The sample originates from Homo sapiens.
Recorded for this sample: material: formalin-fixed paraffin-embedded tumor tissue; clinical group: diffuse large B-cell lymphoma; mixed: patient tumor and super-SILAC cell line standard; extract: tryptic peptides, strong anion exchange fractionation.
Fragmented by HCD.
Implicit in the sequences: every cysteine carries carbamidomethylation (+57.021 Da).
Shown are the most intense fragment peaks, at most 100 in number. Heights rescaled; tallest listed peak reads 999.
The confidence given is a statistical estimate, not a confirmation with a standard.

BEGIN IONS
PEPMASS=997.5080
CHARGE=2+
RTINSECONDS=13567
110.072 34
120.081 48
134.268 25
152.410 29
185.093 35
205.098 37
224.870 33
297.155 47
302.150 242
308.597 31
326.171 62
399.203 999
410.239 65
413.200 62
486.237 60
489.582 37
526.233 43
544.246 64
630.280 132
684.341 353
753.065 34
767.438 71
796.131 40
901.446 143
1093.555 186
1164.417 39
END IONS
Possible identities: {"PVESMPFLPQALPTSPPW": 0.99}
Elemental formula: C95H140N20O25S
Calculated mass: 1993.0019 Da
Intensity explained: 83%
Protein match: Vascular endothelial zinc finger 1 (VEZF1, Q14119)
Position in protein: 504-521
Protein's organism: Homo sapiens
Fragment annotation: 120.081 = immonium F, 185.093 = SP internal, 205.098 = y1, 297.155 = PQA internal, 302.150 = y2, 326.171 = b3, 399.203 = y3, 410.239 = LPQA internal, 413.200 = b4, 486.237 = y4, 526.233 = b5-H2O, 544.246 = b5, 684.341 = y6, 901.446 = b8, 1093.555 = y10